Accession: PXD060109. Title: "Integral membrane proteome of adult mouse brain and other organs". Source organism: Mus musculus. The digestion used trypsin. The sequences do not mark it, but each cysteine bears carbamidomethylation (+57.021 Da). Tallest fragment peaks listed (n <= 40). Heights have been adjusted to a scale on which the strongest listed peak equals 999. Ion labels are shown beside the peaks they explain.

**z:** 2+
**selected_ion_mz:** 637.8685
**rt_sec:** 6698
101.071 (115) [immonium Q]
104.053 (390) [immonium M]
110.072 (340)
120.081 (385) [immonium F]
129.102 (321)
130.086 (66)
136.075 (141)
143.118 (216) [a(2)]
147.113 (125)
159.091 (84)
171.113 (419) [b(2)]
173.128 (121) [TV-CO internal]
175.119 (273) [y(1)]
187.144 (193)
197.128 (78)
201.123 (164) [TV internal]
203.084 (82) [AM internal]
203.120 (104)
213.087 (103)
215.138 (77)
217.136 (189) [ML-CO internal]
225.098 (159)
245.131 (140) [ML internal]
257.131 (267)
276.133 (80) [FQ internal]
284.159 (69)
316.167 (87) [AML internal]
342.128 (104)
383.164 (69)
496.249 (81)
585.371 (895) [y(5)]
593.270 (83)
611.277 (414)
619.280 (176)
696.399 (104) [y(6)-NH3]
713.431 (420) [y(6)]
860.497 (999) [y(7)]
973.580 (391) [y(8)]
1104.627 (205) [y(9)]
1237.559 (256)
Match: VAMLFQPTVLR - 0.99
Chemical formula: C59H99N15O14S
Precursor mass error: +0.6 ppm
Explained intensity: 63%
Cleavages seen: 6 of 10
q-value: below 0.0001
Observed mass: 1273.722 Da
Residues the ladder does not order: V1-A2, P7-L10